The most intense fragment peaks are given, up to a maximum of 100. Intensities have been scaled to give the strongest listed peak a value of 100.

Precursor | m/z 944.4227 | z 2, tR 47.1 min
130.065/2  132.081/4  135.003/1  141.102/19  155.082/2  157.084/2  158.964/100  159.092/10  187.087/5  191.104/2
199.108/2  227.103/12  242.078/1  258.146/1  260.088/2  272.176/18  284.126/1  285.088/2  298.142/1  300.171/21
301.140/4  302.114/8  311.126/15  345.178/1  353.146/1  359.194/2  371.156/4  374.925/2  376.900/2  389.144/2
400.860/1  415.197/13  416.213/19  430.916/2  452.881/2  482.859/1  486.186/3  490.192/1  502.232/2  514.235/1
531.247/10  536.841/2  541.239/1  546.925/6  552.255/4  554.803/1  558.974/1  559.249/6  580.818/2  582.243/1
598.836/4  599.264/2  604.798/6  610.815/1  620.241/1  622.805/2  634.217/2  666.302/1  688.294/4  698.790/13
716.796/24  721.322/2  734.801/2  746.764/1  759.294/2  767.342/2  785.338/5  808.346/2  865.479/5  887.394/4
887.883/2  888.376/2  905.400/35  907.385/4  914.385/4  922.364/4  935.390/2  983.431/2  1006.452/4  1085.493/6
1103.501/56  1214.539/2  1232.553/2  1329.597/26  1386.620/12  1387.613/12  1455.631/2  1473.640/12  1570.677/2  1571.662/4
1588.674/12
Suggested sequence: LWDSGPEPTPSW[Trp->Kynurenin]DGPDK
Confidence: 90%
Elemental formula: C84H118N20O30; Error: -0.8 ppm; Share of listed intensity explained: 57%; Backbone bonds with an ion: 14 of 16; Organism: Homo sapiens; Neutral mass: 1886.831 Da
What each peak is: 155.082 -> int GP; 159.092 -> Imm-W; 199.108 -> int PT; 227.103 -> int PE; 242.078 -> int DSG-H2O; 260.088 -> int DSG; 272.176 -> a2; 284.126 -> int GPE; 300.171 -> b2; 302.114 -> int WD; 359.194 -> y3; 371.156 -> int SGPE; 389.144 -> int WDS; 415.197 -> b3; 416.213 -> y4; 490.192 -> int PSW[Trp->Kynurenin]D; 502.232 -> b4; 531.247 -> y5; 541.239 -> b5-H2O; 552.255 -> y10^2+; 559.249 -> b5; 688.294 -> int PTPSW[Trp->Kynurenin]D; 721.322 -> y6; 767.342 -> b7-H2O; 785.338 -> b7; 808.346 -> y7; 887.394 -> y8-H2O; 887.883 -> y16^2+; 888.376 -> y8-NH3; 905.400 -> y8; 1006.452 -> y9; 1085.493 -> y10-H2O; 1103.501 -> y10; 1214.539 -> y11-H2O; 1232.553 -> y11; 1329.597 -> y12; 1386.620 -> y13; 1387.613 -> y13 isotope; 1455.631 -> y14-H2O; 1473.640 -> y14; 1570.677 -> y15-H2O; 1571.662 -> y15-NH3; 1588.674 -> y15

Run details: Taxon: Homo sapiens. Sample conditions: strain: HEK293T; material: cells; extract: GST-linear TUBE pulldown, in-gel tryptic digest. Peptides were generated by digestion with trypsin. The instrument was Q Exactive, and the fragmentation method was HCD.